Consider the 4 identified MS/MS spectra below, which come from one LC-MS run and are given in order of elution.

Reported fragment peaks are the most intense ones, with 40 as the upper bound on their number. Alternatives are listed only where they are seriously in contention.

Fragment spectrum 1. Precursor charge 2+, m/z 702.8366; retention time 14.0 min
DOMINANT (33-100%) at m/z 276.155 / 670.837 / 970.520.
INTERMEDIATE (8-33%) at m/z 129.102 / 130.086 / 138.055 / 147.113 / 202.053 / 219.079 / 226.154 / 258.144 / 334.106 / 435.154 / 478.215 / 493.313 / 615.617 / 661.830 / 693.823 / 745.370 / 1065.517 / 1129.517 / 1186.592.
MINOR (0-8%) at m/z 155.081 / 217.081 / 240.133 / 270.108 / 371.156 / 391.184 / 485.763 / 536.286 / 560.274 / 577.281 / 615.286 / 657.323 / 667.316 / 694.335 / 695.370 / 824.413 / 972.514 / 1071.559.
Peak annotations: 129.102 is y1-H2O, 130.086 is y1-NH3, 147.113 is y1, 155.081 is b2-CH4SO, 217.081 is internal DT, 219.079 is b2, 226.154 is internal PK, 258.144 is y2-H2O, 270.108 is b3-CH4SO, 276.155 is y2, 334.106 is b3, 371.156 is b4-CH4SO, 391.184 is y3, 435.154 is b4, 478.215 is y4, 485.763 is y9++, 493.313 is internal PKPAV, 536.286 is y10++, 577.281 is y5, 667.316 is y12++, 670.837 is p-CH4SO++, 745.370 is y7, 970.520 is y9, 1065.517 is b11-CH4SO, 1071.559 is y10, 1129.517 is b11, 1186.592 is y11
Possible peptides:
  AM(+15.99)DTPKPAVSDEK [firm]
Elemental formula: C58H97N15O23S | Share of listed intensity explained: 82% | Measured neutral mass: 1403.659 Da

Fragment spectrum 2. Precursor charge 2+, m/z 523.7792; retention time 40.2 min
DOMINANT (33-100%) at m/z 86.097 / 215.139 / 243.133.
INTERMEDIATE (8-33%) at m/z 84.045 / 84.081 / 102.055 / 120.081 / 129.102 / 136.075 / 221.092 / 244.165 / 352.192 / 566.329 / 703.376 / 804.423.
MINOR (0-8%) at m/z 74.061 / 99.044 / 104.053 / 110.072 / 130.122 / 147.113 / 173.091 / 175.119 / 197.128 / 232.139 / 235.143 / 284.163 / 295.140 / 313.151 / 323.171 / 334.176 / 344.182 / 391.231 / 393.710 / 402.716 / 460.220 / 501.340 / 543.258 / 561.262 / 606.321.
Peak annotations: 74.061 is imm(T), 84.081 is imm(K-NH3), 86.097 is imm(L/I), 120.081 is imm(F), 129.102 is y1-H2O, 147.113 is y1, 215.139 is a2, 243.133 is b2, 244.165 is y2, 295.140 is internal TPN-H2O, 313.151 is internal TPN, 344.182 is b3, 352.192 is y6++, 391.231 is y3, 393.710 is y7-H2O++, 402.716 is y7++, 460.220 is internal PNTF, 606.321 is y5, 703.376 is y6, 804.423 is y7
Possible peptides:
  LQ(+0.98)TPNTFPK [firm]
Elemental formula: C48H75N11O15 | Share of listed intensity explained: 71% | Measured neutral mass: 1045.544 Da

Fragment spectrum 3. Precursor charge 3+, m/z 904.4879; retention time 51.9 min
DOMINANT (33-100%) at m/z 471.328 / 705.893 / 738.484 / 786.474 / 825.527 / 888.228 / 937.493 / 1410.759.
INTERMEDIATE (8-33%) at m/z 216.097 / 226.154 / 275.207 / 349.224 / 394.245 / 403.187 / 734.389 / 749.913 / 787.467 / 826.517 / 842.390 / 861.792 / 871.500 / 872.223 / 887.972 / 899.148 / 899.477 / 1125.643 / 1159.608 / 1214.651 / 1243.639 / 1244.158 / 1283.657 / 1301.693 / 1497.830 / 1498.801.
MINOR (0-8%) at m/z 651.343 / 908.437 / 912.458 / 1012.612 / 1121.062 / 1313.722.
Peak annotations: 216.097 is internal QS, 226.154 is b2, 275.207 is y2, 394.245 is b4, 471.328 is y4, 651.343 is b13++, 705.893 is y13++, 734.389 is b15-H2O++, 738.484 is y7, 825.527 is y8, 861.792 is y25+++, 871.500 is b9, 912.458 is y17-NH3++, 1121.062 is b22++, 1125.643 is y10, 1159.608 is y22++, 1214.651 is b12, 1243.639 is y24++, 1283.657 is b13-H2O, 1301.693 is b13, 1313.722 is y12, 1410.759 is y13, 1497.830 is y14
Possible peptides:
  KPPAPPSPVQSQSPSTNWSPAVPVKK [good]
Elemental formula: C123H195N33O36 | Share of listed intensity explained: 56% | Measured neutral mass: 2710.442 Da

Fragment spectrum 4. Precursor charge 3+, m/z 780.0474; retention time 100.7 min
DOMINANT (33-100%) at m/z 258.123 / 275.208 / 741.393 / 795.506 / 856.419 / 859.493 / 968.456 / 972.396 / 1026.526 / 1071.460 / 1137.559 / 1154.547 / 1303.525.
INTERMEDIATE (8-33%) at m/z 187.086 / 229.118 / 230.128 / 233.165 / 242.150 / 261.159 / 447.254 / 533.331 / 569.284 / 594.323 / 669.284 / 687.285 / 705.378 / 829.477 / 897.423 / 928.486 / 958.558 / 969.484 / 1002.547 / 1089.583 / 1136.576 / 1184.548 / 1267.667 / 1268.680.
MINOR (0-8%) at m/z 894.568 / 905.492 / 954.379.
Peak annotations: 229.118 is internal EV, 242.150 is internal LQ, 275.208 is y2, 447.254 is y4, 569.284 is y10-NH3++, 594.323 is y5, 669.284 is b5, 741.393 is y6, 856.419 is y7, 954.379 is b8-H2O, 972.396 is b8, 1026.526 is y9, 1071.460 is b9, 1136.576 is y10-H2O, 1137.559 is y10-NH3, 1184.548 is b10, 1267.667 is y11
Possible peptides:
  KYDFDSSEVLQGLDFFGN(+0.98)KK [firm]
Elemental formula: C107H156N24O35 | Share of listed intensity explained: 52% | Measured neutral mass: 2337.120 Da

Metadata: The sample analysed here came from Homo sapiens. Experimental condition: method: label-free. The enzyme used for digestion was trypsin. Acquired with HCD fragmentation.